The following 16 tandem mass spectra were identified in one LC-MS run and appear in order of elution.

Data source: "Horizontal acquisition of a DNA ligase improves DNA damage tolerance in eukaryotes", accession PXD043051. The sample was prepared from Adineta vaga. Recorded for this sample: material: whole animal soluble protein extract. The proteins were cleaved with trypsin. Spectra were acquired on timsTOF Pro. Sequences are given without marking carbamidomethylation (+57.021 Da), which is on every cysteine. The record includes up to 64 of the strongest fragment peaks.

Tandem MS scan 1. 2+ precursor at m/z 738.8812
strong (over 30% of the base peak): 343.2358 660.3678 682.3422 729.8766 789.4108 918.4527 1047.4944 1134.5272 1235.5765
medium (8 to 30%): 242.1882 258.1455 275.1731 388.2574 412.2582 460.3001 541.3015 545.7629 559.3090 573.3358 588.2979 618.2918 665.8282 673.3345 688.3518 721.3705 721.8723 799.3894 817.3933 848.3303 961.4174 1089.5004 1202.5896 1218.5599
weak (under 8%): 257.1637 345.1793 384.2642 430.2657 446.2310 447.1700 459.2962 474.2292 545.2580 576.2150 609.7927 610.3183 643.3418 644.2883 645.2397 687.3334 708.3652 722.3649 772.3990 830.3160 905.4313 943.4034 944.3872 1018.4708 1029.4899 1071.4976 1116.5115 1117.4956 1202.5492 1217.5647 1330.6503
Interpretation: LKTSEEESNALQK
Posterior probability: 99%
Other possibilities: -
Assignments: y11 = 1235.5765, y12^2+ = 682.3422, prec-H2O^2+ = 729.8766, y10 = 1134.5272, y8 = 918.4527, y6 = 660.3678, y7 = 789.4108, b3 = 343.2358, y9 = 1047.4944, b10 = 1089.5004, b5 = 559.3090, b6 = 688.3518, b2 = 242.1882, b7 = 817.3933, y2 = 275.1731, b11 = 1202.5896, y3 = 388.2574, y2-NH3 = 258.1455, b5-H2O = 541.3015, y5 = 573.3358, y12-H2O^2+ = 673.3345, b12^2+ = 665.8282, y11-NH3 = 1218.5599, b7-H2O = 799.3894, b4-H2O = 412.2582, y11^2+ = 618.2918, y4 = 459.2962, b9 = 1018.4708, y11-H2O = 1217.5647, b12 = 1330.6503, b10-H2O = 1071.4976, b4 = 430.2657, y6-NH3 = 643.3418, y10-NH3 = 1117.4956, y9-H2O = 1029.4899, b10^2+ = 545.2580, y10-H2O = 1116.5115, internal TSEE = 447.1700

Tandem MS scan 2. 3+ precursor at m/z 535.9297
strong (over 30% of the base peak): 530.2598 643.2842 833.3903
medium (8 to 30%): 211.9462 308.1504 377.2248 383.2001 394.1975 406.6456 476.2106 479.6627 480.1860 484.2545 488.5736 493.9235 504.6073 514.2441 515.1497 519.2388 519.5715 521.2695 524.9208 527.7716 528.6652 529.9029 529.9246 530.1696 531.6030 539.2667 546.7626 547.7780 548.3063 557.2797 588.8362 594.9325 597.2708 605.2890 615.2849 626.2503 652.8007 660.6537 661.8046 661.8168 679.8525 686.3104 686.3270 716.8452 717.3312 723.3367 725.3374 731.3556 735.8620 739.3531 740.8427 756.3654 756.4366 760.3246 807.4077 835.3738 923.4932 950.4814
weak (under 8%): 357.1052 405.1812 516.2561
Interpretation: QRNDELFEENRR
Posterior probability: 90%
Other possibilities: -
Assignments: b5 = 643.2842, prec-NH3^3+ = 530.2598, y6-NH3 = 833.3903, a5 = 615.2849, y5-NH3 = 686.3270, prec-H2O^3+ = 529.9246, y4-NH3 = 557.2797, b6 = 756.3654, y10-NH3^2+ = 652.8007, b4 = 514.2441, y11^2+ = 739.3531, b5-NH3 = 626.2503

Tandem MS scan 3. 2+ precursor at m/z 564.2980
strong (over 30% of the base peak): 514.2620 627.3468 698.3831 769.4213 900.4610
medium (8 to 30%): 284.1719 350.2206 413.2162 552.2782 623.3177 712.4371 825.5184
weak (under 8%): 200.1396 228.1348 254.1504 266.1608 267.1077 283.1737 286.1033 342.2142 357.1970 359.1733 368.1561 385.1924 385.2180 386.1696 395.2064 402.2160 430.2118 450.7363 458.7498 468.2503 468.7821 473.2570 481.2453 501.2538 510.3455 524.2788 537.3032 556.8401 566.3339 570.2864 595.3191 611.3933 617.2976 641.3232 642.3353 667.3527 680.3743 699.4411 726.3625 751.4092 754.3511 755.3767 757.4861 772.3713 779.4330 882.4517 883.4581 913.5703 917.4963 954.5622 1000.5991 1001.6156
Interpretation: AGVMAAITEHK
Posterior probability: 99%
Other possibilities: -
Assignments: y7 = 769.4213, y8 = 900.4610, y6 = 698.3831, y5 = 627.3468, y4 = 514.2620, y2 = 284.1719, y3 = 413.2162, b5 = 430.2118, y7-H2O = 751.4092, a5 = 402.2160, b6 = 501.2538, internal TEH = 368.1561, b3 = 228.1348, y3-H2O = 395.2064, y2-H2O = 266.1608, internal EH = 267.1077, y8^2+ = 450.7363, y6-H2O = 680.3743, a6 = 473.2570, y7^2+ = 385.2180, b4 = 359.1733, a3 = 200.1396, y8-H2O M+1 = 883.4581, y8-H2O = 882.4517

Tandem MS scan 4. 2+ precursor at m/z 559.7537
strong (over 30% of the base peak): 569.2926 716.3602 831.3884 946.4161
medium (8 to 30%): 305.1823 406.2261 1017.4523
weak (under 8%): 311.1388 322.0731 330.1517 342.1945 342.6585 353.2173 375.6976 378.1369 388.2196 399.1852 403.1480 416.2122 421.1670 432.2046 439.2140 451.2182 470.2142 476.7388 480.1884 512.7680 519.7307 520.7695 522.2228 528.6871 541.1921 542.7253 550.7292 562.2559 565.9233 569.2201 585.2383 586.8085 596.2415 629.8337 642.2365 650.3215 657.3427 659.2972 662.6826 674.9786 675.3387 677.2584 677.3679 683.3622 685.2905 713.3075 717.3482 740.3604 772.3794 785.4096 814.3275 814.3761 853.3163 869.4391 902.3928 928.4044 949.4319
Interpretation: TADDFYTGTK
Posterior probability: 99%
Other possibilities: -
Assignments: y8 = 946.4161, y7 = 831.3884, y6 = 716.3602, y5 = 569.2926, y9 = 1017.4523, y4 = 406.2261, y3 = 305.1823, y8-H2O = 928.4044, b7 = 814.3275, b4 = 403.1480, y4-H2O = 388.2196, internal DDFY = 541.1921, internal FY = 311.1388

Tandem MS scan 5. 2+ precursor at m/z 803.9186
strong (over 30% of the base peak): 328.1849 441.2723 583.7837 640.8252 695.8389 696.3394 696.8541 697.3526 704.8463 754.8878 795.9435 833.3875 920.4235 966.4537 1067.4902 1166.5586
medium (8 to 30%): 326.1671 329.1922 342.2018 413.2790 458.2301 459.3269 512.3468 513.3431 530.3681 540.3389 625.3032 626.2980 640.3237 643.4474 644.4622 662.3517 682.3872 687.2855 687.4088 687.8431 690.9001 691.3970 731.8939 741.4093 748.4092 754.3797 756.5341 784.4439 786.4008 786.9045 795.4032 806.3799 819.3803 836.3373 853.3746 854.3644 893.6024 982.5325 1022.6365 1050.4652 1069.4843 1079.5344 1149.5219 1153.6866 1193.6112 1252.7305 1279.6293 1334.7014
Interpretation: VVEIVFSHANYNSK
Posterior probability: 99%
Other possibilities: -
Assignments: y9 = 1067.4902, y8 = 920.4235, y12^2+ = 704.8463, y6 = 696.3394, y10^2+ = 583.7837, y12-H2O^2+ = 695.8389, b4 = 441.2723, b3 = 328.1849, y10 = 1166.5586, y7 = 833.3875, y13^2+ M+1 = 754.8878, b5 = 540.3389, y13^2+ = 754.3797, prec-NH3^2+ = 795.4032, internal VEI = 342.2018, b9 = 982.5325, y9-NH3 = 1050.4652, y11 = 1279.6293, b6 = 687.4088, y11^2+ = 640.3237, y10-NH3 = 1149.5219, a4 = 413.2790, a5 = 512.3468

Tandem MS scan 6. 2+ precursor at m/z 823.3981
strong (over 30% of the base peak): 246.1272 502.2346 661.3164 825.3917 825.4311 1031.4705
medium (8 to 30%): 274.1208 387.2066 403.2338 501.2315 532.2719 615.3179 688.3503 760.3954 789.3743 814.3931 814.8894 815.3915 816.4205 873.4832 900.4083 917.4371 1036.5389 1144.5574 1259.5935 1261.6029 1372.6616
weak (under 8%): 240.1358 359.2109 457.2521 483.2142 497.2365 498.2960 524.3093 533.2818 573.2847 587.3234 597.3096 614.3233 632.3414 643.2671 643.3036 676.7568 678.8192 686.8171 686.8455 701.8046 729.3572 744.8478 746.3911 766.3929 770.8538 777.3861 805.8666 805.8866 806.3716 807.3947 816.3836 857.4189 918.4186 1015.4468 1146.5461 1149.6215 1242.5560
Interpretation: CIIDLNQQEEQQK
Posterior probability: 99%
Other possibilities: -
Assignments: b4 = 502.2346, y8 = 1031.4705, a2 = 246.1272, y5 = 661.3164, y10 = 1259.5935, y11 = 1372.6616, b2 = 274.1208, y7 = 917.4371, y4 = 532.2719, y6 = 789.3743, prec-NH3^2+ M+1 = 815.3915, b3 = 387.2066, y9 = 1144.5574, prec-NH3^2+ = 814.8894, b5 = 615.3179, prec-H2O^2+ = 814.3931, y7-NH3 = 900.4083, y3 = 403.2338, b6 = 729.3572, a5 = 587.3234, b5-H2O = 597.3096, b7 = 857.4189, y5-H2O = 643.3036, y11^2+ = 686.8455, a3 = 359.2109, y10-NH3 = 1242.5560

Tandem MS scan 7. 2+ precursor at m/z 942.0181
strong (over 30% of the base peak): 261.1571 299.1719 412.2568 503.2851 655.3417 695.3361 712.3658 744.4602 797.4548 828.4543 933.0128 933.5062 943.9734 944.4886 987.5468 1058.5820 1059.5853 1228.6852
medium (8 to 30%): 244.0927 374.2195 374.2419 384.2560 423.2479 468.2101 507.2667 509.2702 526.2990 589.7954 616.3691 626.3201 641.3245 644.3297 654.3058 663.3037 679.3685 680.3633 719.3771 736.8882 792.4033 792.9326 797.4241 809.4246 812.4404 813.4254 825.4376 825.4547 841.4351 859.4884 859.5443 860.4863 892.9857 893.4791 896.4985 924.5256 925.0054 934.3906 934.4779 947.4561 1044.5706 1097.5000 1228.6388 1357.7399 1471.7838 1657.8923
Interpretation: VQALNEGLAQDKIELNK
Posterior probability: 99%
Other possibilities: -
Assignments: y6 = 744.4602, prec-NH3^2+ = 933.5062, b3 = 299.1719, y2 = 261.1571, b6 = 655.3417, b4 = 412.2568, y15^2+ = 828.4543, prec-H2O^2+ = 933.0128, y11 = 1228.6852, y8 = 987.5468, y4 = 503.2851, y9 M+1 = 1059.5853, b7-NH3 = 695.3361, b7 = 712.3658, y9 = 1058.5820, a8 = 797.4548, y3 = 374.2419, b5 = 526.2990, y13 = 1471.7838, y5 = 616.3691, y14^2+ = 792.9326, y12 = 1357.7399, y7 = 859.4884, b9 = 896.4985, b8 = 825.4547, y12^2+ = 679.3685, b5-NH3 = 509.2702, internal NE = 244.0927

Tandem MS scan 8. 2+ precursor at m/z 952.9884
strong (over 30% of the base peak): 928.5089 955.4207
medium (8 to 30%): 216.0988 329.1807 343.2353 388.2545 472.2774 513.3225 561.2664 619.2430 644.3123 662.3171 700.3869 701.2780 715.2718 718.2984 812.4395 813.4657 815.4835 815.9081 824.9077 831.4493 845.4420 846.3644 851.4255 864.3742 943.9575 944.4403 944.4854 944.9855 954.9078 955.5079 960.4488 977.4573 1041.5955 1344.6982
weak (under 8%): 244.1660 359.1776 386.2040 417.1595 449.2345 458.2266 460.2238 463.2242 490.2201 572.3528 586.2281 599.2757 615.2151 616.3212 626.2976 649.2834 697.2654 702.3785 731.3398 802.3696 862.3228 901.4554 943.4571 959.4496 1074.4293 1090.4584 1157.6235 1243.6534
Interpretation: SNIM[Oxidation]VTSDIPSNELLQK
Posterior probability: 90%
Other possibilities: -
Assignments: y8 = 928.5089, b6-H2O = 644.3123, b9 = 977.4573, y9 = 1041.5955, b8 = 864.3742, b8-H2O = 846.3644, b5 = 561.2664, b6 = 662.3171, y12 = 1344.6982, y7 = 831.4493, y3 = 388.2545, y11 = 1243.6534, b9-H2O = 959.4496, b7-H2O = 731.3398

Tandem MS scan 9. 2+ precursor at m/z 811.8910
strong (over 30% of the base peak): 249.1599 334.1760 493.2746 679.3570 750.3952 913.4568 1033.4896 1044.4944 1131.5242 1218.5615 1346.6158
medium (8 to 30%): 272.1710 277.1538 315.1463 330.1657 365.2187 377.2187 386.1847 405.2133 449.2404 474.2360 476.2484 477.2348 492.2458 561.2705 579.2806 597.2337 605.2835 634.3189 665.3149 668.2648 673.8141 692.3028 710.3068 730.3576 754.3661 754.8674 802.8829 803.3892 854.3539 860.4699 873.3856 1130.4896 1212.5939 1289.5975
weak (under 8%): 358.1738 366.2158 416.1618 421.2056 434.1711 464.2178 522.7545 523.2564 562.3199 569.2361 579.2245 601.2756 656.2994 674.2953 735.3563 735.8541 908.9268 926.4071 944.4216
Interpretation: YIGASSMYAWQFAK
Posterior probability: 99%
Other possibilities: -
Assignments: y12 = 1346.6158, a2 = 249.1599, y7 = 913.4568, y6 = 750.3952, y5 = 679.3570, b3 = 334.1760, y10 = 1218.5615, y9 = 1131.5242, y4 = 493.2746, y8 = 1044.4944, b4 = 405.2133, b2 = 277.1538, y13^2+ = 730.3576, y11 = 1289.5975, prec-H2O^2+ M+1 = 803.3892, y3 = 365.2187, b5 = 492.2458, prec-H2O^2+ = 802.8829, b5-H2O = 474.2360, a4 = 377.2187, b7 = 710.3068, y12^2+ = 673.8141, b8 = 873.3856, b10 = 1130.4896, b6 = 579.2806, b6-H2O = 561.2705, internal AWQ = 386.1847, y4-NH3 = 476.2484, b7-H2O = 692.3028, internal WQ = 315.1463, y10-NH3^2+ = 601.2756, y8^2+ M+1 = 523.2564, b9-H2O = 926.4071, y8^2+ = 522.7545, b9 = 944.4216

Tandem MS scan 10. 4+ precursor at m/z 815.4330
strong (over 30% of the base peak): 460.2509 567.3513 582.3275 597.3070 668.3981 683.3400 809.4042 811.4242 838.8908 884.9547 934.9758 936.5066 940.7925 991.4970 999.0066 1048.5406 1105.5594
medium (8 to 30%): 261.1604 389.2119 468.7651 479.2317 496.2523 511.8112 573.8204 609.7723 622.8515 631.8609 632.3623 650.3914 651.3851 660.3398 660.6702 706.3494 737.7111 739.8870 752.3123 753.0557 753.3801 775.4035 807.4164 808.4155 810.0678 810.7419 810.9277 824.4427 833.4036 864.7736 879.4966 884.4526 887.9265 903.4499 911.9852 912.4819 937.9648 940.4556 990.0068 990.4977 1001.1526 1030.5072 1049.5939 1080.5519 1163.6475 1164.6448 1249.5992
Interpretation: KPDLLTPNGLNVQTFAALHEFQNLHAQNK
Posterior probability: 99%
Other possibilities: -
Assignments: b9 = 936.5066, b6 = 668.3981, y16^2+ = 934.9758, y17^2+ = 999.0066, y5 = 597.3070, y19^2+ = 1105.5594, b15-NH3^2+ = 811.4242, b5 = 567.3513, y11^2+ = 683.3400, y18^2+ = 1048.5406, b11^2+ = 582.3275, y15^2+ M+1 = 884.9547, y4 = 460.2509, b8 = 879.4966, b11 M+1 = 1164.6448, b9^2+ = 468.7651, b12^2+ M+1 = 632.3623, b12^2+ = 631.8609, b11 = 1163.6475, y15^2+ = 884.4526, b10 = 1049.5939, y17-NH3^2+ = 990.4977, internal PNGLN = 496.2523, y2 = 261.1604, y3 = 389.2119, b6-H2O = 650.3914, y17-H2O^2+ = 990.0068, y13^2+ = 775.4035, y7-NH3 M+1 = 808.4155, y7 = 824.4427, y7-NH3 = 807.4164, y12^2+ = 739.8870, y14^2+ = 810.9277, b11-NH3^2+ = 573.8204, b12-H2O^2+ = 622.8515

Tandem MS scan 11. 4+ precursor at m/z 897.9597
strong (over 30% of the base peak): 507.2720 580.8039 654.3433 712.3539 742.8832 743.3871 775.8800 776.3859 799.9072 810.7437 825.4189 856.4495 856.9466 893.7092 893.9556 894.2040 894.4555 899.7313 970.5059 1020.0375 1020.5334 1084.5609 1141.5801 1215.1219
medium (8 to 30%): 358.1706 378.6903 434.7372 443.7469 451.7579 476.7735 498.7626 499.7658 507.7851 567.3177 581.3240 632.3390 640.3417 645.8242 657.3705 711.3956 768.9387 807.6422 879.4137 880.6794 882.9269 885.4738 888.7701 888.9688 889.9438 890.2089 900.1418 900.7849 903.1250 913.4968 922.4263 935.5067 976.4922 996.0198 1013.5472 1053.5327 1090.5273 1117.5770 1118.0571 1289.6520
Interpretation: KREEITQQFFNEVDLLNEQFQPEQVRPAR
Posterior probability: 90%
Other possibilities: -
Assignments: b12^2+ M+1 = 776.3859, y16^2+ = 970.5059, b9^2+ = 580.8039, b10^2+ = 654.3433, y19^2+ = 1141.5801, y17^2+ M+1 = 1020.5334, prec-NH3^4+ M+3 = 894.4555, b12^2+ = 775.8800, y14^2+ M+1 = 856.9466, prec-NH3^4+ M+2 = 894.2040, b13^2+ = 825.4189, y17^2+ = 1020.0375, y20^2+ = 1215.1219, y13^2+ = 799.9072, y12^2+ M+1 = 743.3871, prec-NH3^4+ M+1 = 893.9556, y14^2+ = 856.4495, y12^2+ = 742.8832, b8^2+ = 507.2720, y18^2+ = 1084.5609, prec-NH3^4+ = 893.7092, b10-H2O = 1289.6520, b7-NH3^2+ = 434.7372, b14^2+ = 882.9269, y8^2+ = 476.7735, internal TQQ = 358.1706, b16^2+ = 996.0198, b8-NH3^2+ = 498.7626, b10-NH3^2+ = 645.8242, b7 = 885.4738, b8 = 1013.5472, b18^2+ = 1117.5770, y8-NH3 = 935.5067

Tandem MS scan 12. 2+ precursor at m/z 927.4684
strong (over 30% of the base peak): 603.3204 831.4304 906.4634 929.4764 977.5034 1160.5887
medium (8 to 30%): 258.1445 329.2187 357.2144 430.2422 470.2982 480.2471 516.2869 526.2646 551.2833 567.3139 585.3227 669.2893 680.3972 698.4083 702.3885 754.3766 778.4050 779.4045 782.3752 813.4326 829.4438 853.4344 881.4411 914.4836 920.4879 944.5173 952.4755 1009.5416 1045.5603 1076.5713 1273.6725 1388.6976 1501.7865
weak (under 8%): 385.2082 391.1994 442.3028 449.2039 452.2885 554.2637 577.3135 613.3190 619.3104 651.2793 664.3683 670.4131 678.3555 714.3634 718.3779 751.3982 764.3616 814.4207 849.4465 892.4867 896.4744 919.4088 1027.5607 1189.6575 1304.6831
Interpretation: TCSICLNLLTTFPSAR
Posterior probability: 90%
Other possibilities: -
Assignments: y7 = 779.4045, y4 = 430.2422, y8 = 892.4867, y5 = 577.3135, y6 = 678.3555

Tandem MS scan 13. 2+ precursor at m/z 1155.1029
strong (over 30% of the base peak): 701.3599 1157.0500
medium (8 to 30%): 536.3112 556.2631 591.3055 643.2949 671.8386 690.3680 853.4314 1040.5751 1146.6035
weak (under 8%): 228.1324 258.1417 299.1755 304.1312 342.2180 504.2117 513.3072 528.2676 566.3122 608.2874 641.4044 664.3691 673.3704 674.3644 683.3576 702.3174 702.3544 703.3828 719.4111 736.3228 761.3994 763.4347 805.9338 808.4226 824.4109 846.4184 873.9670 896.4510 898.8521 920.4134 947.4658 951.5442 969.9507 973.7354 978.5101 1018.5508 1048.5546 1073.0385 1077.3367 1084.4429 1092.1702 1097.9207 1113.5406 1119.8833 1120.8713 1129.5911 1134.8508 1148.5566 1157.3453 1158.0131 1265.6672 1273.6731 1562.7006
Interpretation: TLSVYHPQLAYCIVQFLEK
Posterior probability: 90%
Other possibilities: -
Assignments: b6 = 701.3599, y4 = 536.3112, y9-H2O^2+ = 591.3055, prec-NH3^2+ = 1146.6035, b6-H2O = 683.3576, a6 = 673.3704, y6 = 763.4347, y5 = 664.3691, b11 = 1273.6731, y2-H2O = 258.1417, y8-H2O = 1018.5508, b18-H2O^2+ = 1073.0385

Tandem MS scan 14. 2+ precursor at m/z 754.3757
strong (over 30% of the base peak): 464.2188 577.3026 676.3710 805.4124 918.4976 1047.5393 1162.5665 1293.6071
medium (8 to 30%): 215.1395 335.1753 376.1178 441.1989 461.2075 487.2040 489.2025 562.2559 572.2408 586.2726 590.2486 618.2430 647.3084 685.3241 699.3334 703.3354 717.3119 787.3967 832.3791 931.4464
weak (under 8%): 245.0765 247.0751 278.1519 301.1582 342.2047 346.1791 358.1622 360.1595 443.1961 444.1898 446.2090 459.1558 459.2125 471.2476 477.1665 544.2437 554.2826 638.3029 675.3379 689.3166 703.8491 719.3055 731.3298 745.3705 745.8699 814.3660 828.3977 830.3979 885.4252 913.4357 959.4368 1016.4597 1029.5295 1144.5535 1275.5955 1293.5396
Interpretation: TLMDELEVIEGMK
Posterior probability: 99%
Other possibilities: -
Assignments: y7 = 805.4124, y10 = 1162.5665, y11 = 1293.6071, y8 = 918.4976, y6 = 676.3710, y5 = 577.3026, y9 = 1047.5393, y4 = 464.2188, internal MDE = 376.1178, b4 = 461.2075, y3 = 335.1753, b5 = 590.2486, y11^2+ = 647.3084, b2 = 215.1395, b5-H2O = 572.2408, internal LMDE = 489.2025, b7 = 832.3791, internal DELE = 487.2040, b6 = 703.3354, b6-H2O = 685.3241, y7-H2O = 787.3967, b8 = 931.4464, a5 = 562.2559, internal MD = 247.0751, b4-H2O = 443.1961, y4-H2O = 446.2090, a6 = 675.3379, prec-H2O^2+ M+1 = 745.8699, y10-H2O = 1144.5535, internal DEL = 358.1622, b3 = 346.1791, b7-H2O = 814.3660, internal LMD = 360.1595, prec-H2O^2+ = 745.3705, internal ELEV = 471.2476, y9-H2O = 1029.5295, y12^2+ = 703.8491, internal DE = 245.0765, y11-H2O = 1275.5955, b8-H2O = 913.4357, internal LEV = 342.2047, y2 = 278.1519, y11-H2O^2+ = 638.3029

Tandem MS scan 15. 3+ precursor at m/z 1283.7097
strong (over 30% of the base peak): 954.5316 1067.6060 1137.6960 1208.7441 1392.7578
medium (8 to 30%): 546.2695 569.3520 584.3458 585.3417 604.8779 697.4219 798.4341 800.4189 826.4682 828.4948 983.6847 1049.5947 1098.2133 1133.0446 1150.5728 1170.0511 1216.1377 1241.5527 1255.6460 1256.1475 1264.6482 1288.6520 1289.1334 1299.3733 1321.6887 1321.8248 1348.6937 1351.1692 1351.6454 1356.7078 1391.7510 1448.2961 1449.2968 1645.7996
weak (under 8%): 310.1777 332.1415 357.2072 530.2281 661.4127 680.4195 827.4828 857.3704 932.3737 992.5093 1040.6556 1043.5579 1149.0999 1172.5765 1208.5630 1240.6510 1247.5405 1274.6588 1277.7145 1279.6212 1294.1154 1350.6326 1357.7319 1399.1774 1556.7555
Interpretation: GVINSLLEQIPQTFANTQETETILAPVIQAGIQALK
Posterior probability: 90%
Other possibilities: -
Assignments: b10 = 1067.6060, y11 = 1137.6960, b9 = 954.5316, y12 = 1208.7441, y26^2+ = 1391.7510, y11^2+ = 569.3520, y13 = 1321.8248, b7 = 697.4219, y8 = 828.4948, b6 = 584.3458, y12^2+ = 604.8779, b10-H2O = 1049.5947, b8 = 826.4682, y27^2+ = 1448.2961, y13^2+ = 661.4127, prec-H2O^3+ = 1277.7145, y10 = 1040.6556

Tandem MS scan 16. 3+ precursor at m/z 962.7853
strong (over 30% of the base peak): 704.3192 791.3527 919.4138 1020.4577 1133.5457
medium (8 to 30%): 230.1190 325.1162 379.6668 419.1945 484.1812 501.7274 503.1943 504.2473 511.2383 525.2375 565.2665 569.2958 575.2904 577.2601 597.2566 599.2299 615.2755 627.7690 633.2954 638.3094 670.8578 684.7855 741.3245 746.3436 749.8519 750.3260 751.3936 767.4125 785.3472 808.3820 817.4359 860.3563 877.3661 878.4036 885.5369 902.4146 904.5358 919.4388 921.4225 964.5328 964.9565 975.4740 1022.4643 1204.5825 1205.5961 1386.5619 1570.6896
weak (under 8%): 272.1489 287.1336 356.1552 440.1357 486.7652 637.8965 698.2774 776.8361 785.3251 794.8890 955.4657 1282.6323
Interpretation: DNNGTIDFTEFMLAIALTQSGDLDER
Posterior probability: 90%
Other possibilities: -
Assignments: y7 = 791.3527, y9 = 1020.4577, y8 = 919.4138, y6 = 704.3192, y10 = 1133.5457, y11 M+1 = 1205.5961, y11 = 1204.5825, y3 = 419.1945, b6-H2O = 597.2566, b6 = 615.2755, b8-NH3 = 860.3563, internal FTEF = 525.2375, b8 = 877.3661, b5-H2O = 484.1812, y14^2+ = 751.3936, y9-H2O^2+ = 501.7274, y2-NH3 = 287.1336